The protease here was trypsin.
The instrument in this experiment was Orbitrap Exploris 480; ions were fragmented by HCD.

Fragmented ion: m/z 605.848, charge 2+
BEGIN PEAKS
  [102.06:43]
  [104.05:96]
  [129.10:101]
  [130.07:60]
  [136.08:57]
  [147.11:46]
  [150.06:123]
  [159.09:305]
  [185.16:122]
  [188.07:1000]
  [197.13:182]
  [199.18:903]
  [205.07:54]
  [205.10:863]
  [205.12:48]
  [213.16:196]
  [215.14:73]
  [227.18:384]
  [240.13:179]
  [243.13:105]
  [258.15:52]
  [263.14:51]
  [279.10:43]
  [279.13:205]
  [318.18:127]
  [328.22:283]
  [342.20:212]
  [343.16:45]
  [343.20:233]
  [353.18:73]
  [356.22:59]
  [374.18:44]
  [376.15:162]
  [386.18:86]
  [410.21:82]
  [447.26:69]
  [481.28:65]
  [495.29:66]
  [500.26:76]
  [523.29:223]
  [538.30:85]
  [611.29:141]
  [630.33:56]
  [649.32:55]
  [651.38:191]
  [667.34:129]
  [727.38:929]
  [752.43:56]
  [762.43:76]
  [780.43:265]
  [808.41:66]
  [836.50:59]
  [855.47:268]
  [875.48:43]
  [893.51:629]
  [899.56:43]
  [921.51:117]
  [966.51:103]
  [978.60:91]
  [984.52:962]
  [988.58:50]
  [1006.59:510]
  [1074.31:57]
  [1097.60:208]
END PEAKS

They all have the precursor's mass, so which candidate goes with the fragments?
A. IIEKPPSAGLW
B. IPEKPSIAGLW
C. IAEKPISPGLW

A, which is IIEKPPSAGLW. b and y ions that find a matching peak: 12 for A, 7 for B and 7 for C.

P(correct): 99%
Marked peaks:
102.06 imm(E)
159.09 imm(W)
199.18 a2+
205.10 y1+
215.14 internal IE-CO
227.18 b2+
240.13 internal EK-H2O
243.13 internal IE
258.15 internal EK
318.18 y2+
328.22 a3+
353.18 internal PPSA
356.22 b3+
410.21 internal PPSAG
447.26 b9++
523.29 internal PPSAGL
630.33 y6+
727.38 y7+
855.47 y8+
893.51 b9+
966.51 y9-H2O+
978.60 a10+
984.52 y9+
988.58 b10-H2O+
1006.59 b10+
1097.60 y10+